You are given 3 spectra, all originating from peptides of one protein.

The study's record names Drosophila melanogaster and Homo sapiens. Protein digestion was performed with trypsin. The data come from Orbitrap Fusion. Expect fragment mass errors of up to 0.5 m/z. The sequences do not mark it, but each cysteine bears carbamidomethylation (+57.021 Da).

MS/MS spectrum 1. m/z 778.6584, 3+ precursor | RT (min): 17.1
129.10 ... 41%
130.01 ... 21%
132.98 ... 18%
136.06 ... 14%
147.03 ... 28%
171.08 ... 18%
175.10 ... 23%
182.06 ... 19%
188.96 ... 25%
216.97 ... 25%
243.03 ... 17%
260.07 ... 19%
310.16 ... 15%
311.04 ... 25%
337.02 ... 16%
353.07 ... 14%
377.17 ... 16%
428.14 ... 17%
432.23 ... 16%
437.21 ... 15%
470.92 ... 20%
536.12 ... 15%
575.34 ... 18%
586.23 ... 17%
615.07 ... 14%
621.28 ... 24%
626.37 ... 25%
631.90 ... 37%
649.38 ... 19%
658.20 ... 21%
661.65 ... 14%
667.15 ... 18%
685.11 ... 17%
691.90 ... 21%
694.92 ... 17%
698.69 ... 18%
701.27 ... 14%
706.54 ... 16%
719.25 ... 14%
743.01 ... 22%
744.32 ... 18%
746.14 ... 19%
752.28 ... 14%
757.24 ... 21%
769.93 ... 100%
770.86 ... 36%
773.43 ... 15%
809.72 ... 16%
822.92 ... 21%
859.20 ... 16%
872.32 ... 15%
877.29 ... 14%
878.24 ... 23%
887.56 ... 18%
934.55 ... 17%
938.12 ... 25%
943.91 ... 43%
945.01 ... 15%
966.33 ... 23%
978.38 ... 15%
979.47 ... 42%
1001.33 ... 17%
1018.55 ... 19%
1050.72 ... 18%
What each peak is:
147.03,y1 +K
260.07,y2 +L
621.28,y10++
743.01,y12++ +EN
822.92,y13++ +C
943.91,y15++ +NQ
979.47,y16++ +A
216.97,b2 +SE
377.17,b3 +C
746.14,b12++
938.12,b15++ +YYG
129.10,y1-H2O
188.96,a2 or b3++
136.06,imm. Y
Match: SECANQCENTCHYYGSILK (very high, 99%)

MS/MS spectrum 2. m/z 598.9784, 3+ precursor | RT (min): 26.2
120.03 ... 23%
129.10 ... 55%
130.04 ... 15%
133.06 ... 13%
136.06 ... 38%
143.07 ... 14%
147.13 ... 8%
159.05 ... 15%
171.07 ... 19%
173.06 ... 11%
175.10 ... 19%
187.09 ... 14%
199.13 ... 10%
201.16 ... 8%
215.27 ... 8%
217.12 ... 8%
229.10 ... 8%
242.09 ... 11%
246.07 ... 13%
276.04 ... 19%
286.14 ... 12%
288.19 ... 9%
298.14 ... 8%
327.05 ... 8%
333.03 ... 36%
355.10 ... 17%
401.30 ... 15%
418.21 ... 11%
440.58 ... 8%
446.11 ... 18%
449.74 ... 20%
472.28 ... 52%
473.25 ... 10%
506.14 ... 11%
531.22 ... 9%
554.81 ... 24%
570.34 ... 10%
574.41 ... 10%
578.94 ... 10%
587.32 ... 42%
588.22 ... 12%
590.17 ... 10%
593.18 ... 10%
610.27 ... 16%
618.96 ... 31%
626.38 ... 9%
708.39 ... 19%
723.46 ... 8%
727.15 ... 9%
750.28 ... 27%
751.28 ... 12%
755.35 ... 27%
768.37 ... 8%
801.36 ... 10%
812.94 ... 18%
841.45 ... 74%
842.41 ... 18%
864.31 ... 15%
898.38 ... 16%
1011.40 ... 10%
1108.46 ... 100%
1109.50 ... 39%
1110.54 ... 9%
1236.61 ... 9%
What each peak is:
175.10,y1 +R
288.19,y2 +I
401.30,y3 +L
201.16,y3++
472.28,y4 +A
587.32,y5 +D
750.28,y6 +Y
864.31,y7 +N
1011.40,y8 +F
506.14,y8++
1108.46,y9 +P
554.81,y9++
1236.61,y10 +K
618.96,y10++
755.35,y12++ +CI
812.94,y13++ +D
841.45,y14++ +G
171.07,b2 +LG
286.14,b3 +D
446.11,b4 +C
143.07,a2
531.22,a5
593.18,parent-H2O+++
120.03,imm. F
136.06,imm. Y
473.25,y4 iso1
588.22,y5 iso1
751.28,y6 iso1
1109.50,y9 iso1
Match: LGDCIKPFNYDALIR (very high, 99%)

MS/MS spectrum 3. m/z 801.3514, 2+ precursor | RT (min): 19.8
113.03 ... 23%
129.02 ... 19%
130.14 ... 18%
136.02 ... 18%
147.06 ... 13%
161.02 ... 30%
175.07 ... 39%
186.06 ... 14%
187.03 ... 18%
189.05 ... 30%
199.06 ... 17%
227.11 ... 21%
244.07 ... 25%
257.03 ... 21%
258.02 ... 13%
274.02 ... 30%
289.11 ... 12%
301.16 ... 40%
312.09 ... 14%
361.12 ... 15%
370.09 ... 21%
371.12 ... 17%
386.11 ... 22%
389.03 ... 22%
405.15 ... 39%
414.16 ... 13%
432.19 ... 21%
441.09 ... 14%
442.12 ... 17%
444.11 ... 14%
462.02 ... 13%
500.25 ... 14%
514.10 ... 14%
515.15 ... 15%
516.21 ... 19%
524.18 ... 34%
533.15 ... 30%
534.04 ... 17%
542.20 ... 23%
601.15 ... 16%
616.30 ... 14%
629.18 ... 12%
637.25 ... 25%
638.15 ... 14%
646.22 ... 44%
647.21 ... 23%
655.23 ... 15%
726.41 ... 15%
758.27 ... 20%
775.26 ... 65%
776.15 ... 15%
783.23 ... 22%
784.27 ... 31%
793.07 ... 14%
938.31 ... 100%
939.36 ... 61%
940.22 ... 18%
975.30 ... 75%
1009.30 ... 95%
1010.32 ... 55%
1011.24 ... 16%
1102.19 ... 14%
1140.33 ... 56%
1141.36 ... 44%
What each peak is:
175.07,y1 +R
405.15,y3 +TE
533.15,y4 +Q
646.22,y5 +L
775.26,y6 +E
938.31,y7 +Y
1009.30,y8 +A
1140.33,y9 +M
189.05,b2 +GM
462.02,b5 +SGE
515.15,y4-H2O
516.21,y4-NH3
629.18,y5-NH3
758.27,y6-NH3
444.11,b5-H2O
161.02,a2
136.02,imm. Y
647.21,y5 iso1
776.15,y6 iso1
939.36,y7 iso1
1010.32,y8 iso1
1141.36,y9 iso1
Match: GMSGEMAYELQTER (very high, 99%)

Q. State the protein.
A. Hemolectin (Hml, Q9U5D0, Drosophila melanogaster).